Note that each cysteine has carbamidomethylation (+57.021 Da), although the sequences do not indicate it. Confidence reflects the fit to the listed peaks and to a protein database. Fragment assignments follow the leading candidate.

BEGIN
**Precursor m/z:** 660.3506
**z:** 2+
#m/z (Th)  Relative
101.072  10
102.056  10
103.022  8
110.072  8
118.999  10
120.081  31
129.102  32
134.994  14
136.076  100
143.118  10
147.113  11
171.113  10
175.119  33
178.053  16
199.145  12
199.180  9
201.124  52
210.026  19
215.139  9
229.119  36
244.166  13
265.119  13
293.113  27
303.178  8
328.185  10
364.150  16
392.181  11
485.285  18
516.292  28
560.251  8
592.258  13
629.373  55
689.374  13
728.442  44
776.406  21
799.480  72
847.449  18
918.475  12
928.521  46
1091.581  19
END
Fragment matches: 101.072 (Imm-Q), 102.056 (Imm-E), 136.076 (Imm-Y), 143.118 (internal AV-CO), 171.113 (internal AV), 175.119 (y1+), 201.124 (a2+), 229.119 (b2+), 265.119 (internal YE-CO), 293.113 (internal YE), 303.178 (y2+), 364.150 (internal YEA), 392.181 (b3+), 516.292 (y4+), 592.258 (b5+), 629.373 (y5+), 728.442 (y6+), 799.480 (y7+), 928.521 (y8+), 1091.581 (y9+)
Likeliest peptide: DLYEAVLNVQR [99%]
PTMs: none
Molecular formula: C58H94N16O19
Calculated monoisotopic mass: 1318.6881 Da
Precursor error: -1.1 ppm
Matched intensity: 68%
Bond coverage: 8 of 10
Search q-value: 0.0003
Protein match: Intermediate cleaving peptidase 55 (ICP55, P40051)
Location: 355-365
Taxon: Saccharomyces cerevisiae
Precursor neutral mass: 1318.687 Da

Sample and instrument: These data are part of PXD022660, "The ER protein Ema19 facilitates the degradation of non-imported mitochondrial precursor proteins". Organisms in this study: Chlamydomonas reinhardtii and Saccharomyces cerevisiae. Sample conditions: material: cell lysate; medium: full medium with 2% glucose; extract: GFP-Trap co-immunoprecipitation, on-bead tryptic digest. The proteins had been digested by trypsin. Mass spectrometer: Q Exactive HF. Fragments with a clear isotope pattern were recalculated as singly charged ions.